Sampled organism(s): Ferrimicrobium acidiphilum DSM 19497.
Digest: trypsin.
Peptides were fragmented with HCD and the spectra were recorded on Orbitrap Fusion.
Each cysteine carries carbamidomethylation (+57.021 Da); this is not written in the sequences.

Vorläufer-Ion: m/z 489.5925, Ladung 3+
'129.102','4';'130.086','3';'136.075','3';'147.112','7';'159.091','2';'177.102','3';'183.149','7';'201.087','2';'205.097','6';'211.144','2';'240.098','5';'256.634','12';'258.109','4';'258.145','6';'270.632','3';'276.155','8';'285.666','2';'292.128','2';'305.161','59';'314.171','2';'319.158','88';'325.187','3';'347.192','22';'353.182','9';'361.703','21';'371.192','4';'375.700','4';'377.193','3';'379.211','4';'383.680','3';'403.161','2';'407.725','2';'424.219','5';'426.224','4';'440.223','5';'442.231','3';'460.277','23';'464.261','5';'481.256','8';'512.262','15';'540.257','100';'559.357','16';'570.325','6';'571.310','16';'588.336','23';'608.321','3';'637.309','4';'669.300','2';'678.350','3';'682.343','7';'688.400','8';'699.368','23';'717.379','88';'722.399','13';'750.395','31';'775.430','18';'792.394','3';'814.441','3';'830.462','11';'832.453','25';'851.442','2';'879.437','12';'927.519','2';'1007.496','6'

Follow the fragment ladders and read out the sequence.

The neutral mass is 1465.756 Da for the 3+ precursor at m/z 489.5925.

For the y series, read from the C-terminus and start from water plus a proton (19.018):
y1 147.112: +128.094 = K
y2 276.155: +129.043 = E
y3 347.192: +71.037 = A
y4 460.277: +113.085 = L/I
y5 588.336: +128.059 = Q
y6 717.379: +129.043 = E
y7 830.462: +113.083 = L/I
y8 927.519: +97.057 = P
Gap from the last y ion to MH+: 539.24 = a stretch that the mass alone does not identify

b series | from N-terminus | start H+ (1.007):
b? 377.193: +376.186 = a stretch that the mass alone does not identify
b? 540.257: +163.064 = Y
b? 637.309: +97.052 = P
b? 750.395: +113.086 = L/I
b? 879.437: +129.042 = E
b? 1007.496: +128.059 = Q

These singly charged ions give only part of the sequence: {376.186}YPLEQLAEK. Mass does not tell L from I, so L stands for either.

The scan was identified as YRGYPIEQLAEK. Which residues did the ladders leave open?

376.186 Da is YRG, whose residues add up to 376.186.
Total: 1465.757 Da calculated, 1465.756 Da from the precursor.

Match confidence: 99%
Explained peaks: 147.112 = y1; 276.155 = y2; 347.192 = y3; 460.277 = y4; 588.336 = y5; 717.379 = y6; 830.462 = y7; 927.519 = y8; 464.261 = y8^2+; 377.193 = b3; 540.257 = b4; 270.632 = b4^2+; 637.309 = b5; 319.158 = b5^2+; 750.395 = b6; 375.700 = b6^2+; 879.437 = b7; 440.223 = b7^2+; 1007.496 = b8; 129.102 = y1-H2O; 130.086 = y1-NH3; 258.145 = y2-H2O; 570.325 = y5-H2O; 571.310 = y5-NH3; 285.666 = y5-H2O^2+; 699.368 = y6-H2O; 512.262 = a4; 722.399 = a6; 851.442 = a7; 183.149 = internal-PI-CO; 201.087 = internal-AE; 211.144 = internal-PI; 240.098 = internal-EQ-H2O; 258.109 = internal-EQ; 314.171 = internal-LAE; 353.182 = internal-IEQ-H2O; 371.192 = internal-IEQ; 442.231 = internal-EQLA; 136.075 = Y immonium